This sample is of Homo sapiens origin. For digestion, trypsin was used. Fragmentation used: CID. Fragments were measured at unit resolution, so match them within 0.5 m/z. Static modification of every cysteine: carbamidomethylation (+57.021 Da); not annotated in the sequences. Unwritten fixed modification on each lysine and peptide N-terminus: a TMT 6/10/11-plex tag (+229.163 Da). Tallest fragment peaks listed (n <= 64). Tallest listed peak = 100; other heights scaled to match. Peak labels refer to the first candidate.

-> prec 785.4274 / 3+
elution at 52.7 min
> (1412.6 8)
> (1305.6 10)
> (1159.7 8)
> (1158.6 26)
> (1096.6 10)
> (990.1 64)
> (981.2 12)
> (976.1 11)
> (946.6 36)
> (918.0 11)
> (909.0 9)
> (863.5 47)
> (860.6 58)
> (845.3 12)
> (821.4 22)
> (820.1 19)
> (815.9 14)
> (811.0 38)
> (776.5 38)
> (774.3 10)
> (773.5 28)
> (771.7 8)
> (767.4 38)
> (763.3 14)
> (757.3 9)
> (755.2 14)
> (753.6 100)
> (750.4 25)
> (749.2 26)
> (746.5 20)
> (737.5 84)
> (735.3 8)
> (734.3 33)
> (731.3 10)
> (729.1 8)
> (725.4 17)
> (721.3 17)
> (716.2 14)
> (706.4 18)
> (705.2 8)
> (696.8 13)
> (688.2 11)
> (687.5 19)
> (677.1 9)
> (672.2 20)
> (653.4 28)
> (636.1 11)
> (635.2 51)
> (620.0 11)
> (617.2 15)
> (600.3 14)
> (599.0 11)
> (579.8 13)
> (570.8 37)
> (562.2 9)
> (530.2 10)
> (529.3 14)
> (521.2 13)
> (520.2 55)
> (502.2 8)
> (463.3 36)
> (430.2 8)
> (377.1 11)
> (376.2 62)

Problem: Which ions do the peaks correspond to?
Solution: {"y1": 376.2, "y1 iso1": 377.1, "b2": 430.2, "y2": 463.3, "y3-18": 502.2, "y3": 520.2, "y3 iso1": 521.2, "b3": 529.3, "b10-18^2+": 570.8, "b10^2+": 579.8, "y9^2+": 599.0, "b4": 600.3, "y4-18": 617.2, "y4": 635.2, "y4 iso1": 636.1, "b11^2+": 653.4, "b5": 687.5, "b12^2+": 696.8, "y5": 734.3, "y5 iso1": 735.3, "b13-18^2+": 737.5, "b13^2+": 746.5, "b14^2+": 811.0, "b15^2+": 860.6, "y6": 863.5, "b16-18^2+": 909.0, "b16^2+": 918.0, "b17^2+": 946.6, "b18^2+": 990.1, "b10": 1158.6, "b10 iso1": 1159.7, "b11": 1305.6}

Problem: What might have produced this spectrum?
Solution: TVVASNNGSVFSVEVDGSK (confident, 99%)